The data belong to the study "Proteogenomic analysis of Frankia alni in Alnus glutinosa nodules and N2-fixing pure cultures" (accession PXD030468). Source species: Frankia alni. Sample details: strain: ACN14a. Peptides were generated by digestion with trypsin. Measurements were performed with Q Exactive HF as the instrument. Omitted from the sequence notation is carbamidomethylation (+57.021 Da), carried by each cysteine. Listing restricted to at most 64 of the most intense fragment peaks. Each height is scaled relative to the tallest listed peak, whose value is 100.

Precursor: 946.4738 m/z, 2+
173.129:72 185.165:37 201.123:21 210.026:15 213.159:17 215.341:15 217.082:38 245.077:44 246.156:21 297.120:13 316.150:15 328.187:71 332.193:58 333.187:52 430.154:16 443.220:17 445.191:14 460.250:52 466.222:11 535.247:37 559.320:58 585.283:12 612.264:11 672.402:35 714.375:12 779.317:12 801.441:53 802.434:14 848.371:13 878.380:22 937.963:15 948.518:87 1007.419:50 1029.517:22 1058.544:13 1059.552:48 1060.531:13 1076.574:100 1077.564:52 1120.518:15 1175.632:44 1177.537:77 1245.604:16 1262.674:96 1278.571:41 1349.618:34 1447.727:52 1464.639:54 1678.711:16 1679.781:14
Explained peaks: y(3) +GQK 332.19, y(4) +Q 460.25, y(5) +V 559.32, y(6) +I 672.40, y(7) +E 801.44, y(8) +F 948.52, y(9) +Q 1076.57, y(10) +V 1175.63, y(11) +S 1262.67, b(2) +SL 201.12, b(3) +D 316.15, b(4) +E 445.19, y(4)-NH3 443.22, y(9)-H2O 1058.54, y(9)-NH3 1059.55, b(6)-H2O 612.26, a(2) 173.13, precursor-NH3^2 937.96, int DE-CO 217.08, int DE 245.08, int DEGQ 430.15
Sequences that fit:
- SLDEGQSVQFEIVQGQK, probability 0.99
Monoisotopic mass: 1890.9323 Da | Intensity explained: 52% | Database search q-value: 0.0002 | From protein: Major cold shock protein, ssDNA-binding property (cspA, Q0RAX7) | Organism: Frankia alni | Observed mass: 1890.933 Da | Order not fixed by the main ion series: S1-L2, G5-Q6, G15-K17
Likely also present: VIDVDATGIEVEDSDGTR, charge 2, m/z 945.95; its peaks: b(2) 213.16, b(3) 328.19, y(3) 333.19, y(5) 535.25, y(7) 779.32, y(8) 878.38, y(9) 1007.42, y(11) 1177.54, y(12) 1278.57, y(13) 1349.62, y(14) 1464.64